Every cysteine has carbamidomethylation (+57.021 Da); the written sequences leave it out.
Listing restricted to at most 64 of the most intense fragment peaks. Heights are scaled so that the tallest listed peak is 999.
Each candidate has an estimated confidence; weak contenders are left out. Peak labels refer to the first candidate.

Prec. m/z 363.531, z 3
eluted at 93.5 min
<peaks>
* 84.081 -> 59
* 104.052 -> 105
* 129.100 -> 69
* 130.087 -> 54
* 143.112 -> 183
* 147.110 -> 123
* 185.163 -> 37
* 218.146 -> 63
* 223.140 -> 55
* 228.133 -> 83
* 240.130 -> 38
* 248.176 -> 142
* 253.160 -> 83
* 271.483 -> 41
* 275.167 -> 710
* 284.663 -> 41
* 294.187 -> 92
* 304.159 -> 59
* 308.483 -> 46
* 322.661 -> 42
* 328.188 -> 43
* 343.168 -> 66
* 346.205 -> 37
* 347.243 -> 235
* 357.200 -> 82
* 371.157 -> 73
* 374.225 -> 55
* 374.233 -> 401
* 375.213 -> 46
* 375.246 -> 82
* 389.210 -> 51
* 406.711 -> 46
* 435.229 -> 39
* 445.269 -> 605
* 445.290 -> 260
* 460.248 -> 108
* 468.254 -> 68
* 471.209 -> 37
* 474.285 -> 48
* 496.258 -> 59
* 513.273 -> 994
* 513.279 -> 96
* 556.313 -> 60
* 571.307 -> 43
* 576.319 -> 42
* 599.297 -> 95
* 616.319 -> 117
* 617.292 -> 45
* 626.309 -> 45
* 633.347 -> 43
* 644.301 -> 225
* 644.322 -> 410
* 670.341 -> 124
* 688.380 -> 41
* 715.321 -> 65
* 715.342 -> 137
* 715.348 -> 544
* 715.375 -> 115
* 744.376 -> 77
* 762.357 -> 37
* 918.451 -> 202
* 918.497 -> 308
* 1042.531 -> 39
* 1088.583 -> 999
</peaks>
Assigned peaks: {"y1 +K": 147.110, "y4 +AVG": 374.233, "y5 +A": 445.269, "y5++": 223.140, "y6 +M": 576.319, "y7 +G": 633.347, "b5": 513.279, "b6 +M": 644.322, "b6++": 322.661, "b7 +A": 715.348, "y1-NH3": 130.087, "y7-NH3": 616.319, "b5-NH3": 496.258, "b6-H2O": 626.309, "precursor": 1088.583, "internal AVG": 228.133, "internal ARD": 343.168, "imm K-NH3": 84.081, "imm M": 104.052}
Best candidate: LARDGMAAVGK
Conf.: probable, 85%
Share of listed intensity explained: 42%; Backbone bonds with an ion: 5 of 10; Protein: Labile enterotoxin output A (EC518_09700, A0A438X1G1); Protein's organism: Helicobacter pylori

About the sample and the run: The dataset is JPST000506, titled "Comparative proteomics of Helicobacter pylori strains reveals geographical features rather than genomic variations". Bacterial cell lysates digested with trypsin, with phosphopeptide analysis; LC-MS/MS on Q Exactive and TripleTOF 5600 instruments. Conditions of this sample: organism: Helicobacter pylori. Enzyme used for proteolysis: trypsin.